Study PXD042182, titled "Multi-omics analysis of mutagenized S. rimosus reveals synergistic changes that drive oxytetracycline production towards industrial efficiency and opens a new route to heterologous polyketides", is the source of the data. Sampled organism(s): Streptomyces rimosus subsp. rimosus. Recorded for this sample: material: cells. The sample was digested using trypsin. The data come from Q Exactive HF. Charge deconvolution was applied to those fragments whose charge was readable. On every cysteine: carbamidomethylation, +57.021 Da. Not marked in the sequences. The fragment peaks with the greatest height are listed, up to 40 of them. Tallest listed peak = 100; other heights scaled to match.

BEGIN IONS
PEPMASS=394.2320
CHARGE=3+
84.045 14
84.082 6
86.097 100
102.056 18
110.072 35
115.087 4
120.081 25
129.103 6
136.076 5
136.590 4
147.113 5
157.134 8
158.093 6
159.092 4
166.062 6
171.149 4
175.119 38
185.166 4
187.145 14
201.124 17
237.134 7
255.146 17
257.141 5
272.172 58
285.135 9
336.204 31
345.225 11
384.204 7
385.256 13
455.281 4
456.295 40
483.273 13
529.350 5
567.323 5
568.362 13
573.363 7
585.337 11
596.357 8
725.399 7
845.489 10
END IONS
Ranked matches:
1. VVHFLEALPR: 99%
Formula: C56H89N15O13; Share of listed intensity explained: 83%; Backbone bonds with an ion: 7 of 9; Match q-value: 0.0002; Protein's organism: Streptomyces rimosus; Neutral mass: 1179.674 Da; Stretches of unproven order: V1-H3
Marked peaks:
imm E-H2O: 84.045
imm L/I: 86.097
imm E: 102.056
imm H: 110.072
imm F: 120.081
y2++: 136.590
y1-NH3: 158.093
a2: 171.149
y1: 175.119
VH internal: 237.134
y2-NH3: 255.146
HF-CO internal: 257.141
y2: 272.172
HF internal: 285.135
b3: 336.204
VHF internal: 384.204
y3: 385.256
a4: 455.281
y4: 456.295
b4: 483.273
y5-H2O: 567.323
a5: 568.362
y5: 585.337
b5: 596.357
b6: 725.399
y7: 845.489